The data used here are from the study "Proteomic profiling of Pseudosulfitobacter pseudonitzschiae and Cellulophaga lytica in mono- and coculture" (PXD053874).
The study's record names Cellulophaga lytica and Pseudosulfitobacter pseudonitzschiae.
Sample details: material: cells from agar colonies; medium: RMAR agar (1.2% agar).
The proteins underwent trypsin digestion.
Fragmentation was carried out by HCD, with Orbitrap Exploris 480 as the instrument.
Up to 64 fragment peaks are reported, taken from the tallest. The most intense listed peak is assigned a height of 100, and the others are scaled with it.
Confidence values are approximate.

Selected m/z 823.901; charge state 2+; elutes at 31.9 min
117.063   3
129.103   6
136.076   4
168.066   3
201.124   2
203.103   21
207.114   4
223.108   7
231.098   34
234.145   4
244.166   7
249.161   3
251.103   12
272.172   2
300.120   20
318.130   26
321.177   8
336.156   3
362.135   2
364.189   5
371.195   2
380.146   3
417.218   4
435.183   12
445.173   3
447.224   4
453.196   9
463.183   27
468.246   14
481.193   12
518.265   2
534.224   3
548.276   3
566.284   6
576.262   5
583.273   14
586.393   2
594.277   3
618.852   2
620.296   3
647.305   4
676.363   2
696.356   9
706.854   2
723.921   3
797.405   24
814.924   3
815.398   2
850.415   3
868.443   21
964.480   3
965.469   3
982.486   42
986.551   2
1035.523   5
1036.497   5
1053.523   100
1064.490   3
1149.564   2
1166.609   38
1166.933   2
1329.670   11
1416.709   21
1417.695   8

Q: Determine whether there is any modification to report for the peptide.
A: No modifications to list.

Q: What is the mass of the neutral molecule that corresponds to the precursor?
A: 1645.787 Da, where the mass equals 2 times (m/z − 1.00728).

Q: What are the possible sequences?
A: TESYIANATLDFSSK [firm]

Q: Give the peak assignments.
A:
129.103	y1-H2O
136.076	immonium Y
203.103	a2
223.108	internal SY-CO
231.098	b2
234.145	y2
251.103	internal SY
300.120	b3-H2O
318.130	b3
321.177	y3
362.135	internal ESY-H2O
364.189	internal SYI
380.146	internal ESY
453.196	a4
463.183	b4-H2O
468.246	y4
481.193	b4
518.265	y10-H2O²⁺
566.284	a5
576.262	b5-H2O
583.273	y5
594.277	b5
647.305	b6-H2O
696.356	y6
797.405	y7
868.443	y8
964.480	y9-H2O
982.486	y9
1036.497	y10-NH3
1053.523	y10
1166.609	y11
1329.670	y12
1416.709	y13